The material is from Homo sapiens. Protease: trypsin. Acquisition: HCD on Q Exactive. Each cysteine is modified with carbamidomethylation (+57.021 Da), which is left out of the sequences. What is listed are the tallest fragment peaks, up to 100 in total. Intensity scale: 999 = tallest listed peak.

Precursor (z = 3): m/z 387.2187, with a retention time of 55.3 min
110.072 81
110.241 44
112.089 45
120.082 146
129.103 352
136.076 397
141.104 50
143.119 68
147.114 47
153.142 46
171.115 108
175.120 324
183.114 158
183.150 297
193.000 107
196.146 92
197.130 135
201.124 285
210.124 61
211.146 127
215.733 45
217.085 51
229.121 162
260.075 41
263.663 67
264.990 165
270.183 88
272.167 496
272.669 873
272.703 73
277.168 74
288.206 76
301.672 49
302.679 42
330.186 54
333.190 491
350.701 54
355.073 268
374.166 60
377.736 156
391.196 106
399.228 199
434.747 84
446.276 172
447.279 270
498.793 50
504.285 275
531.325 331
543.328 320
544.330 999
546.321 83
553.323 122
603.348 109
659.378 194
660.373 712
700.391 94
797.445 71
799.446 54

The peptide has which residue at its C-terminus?
The residue is arginine (R).

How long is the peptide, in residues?
Residue count: 9.

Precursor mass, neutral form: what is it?
With 1.00728 as the proton mass, (m/z − 1.00728) × 3 = 1158.634 Da.

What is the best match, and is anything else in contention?
YKAPFHQLR
Assignment confidence: confident
Also possible: none in contention

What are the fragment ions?
110.072  imm(H)
112.089  imm(R-NH3)
120.082  imm(F)
136.076  imm(Y)
175.120  y1
277.168  y4++
288.206  y2
350.701  y5++
399.228  y6++
434.747  y7++
498.793  y8++
553.323  y4
700.391  y5
797.445  y6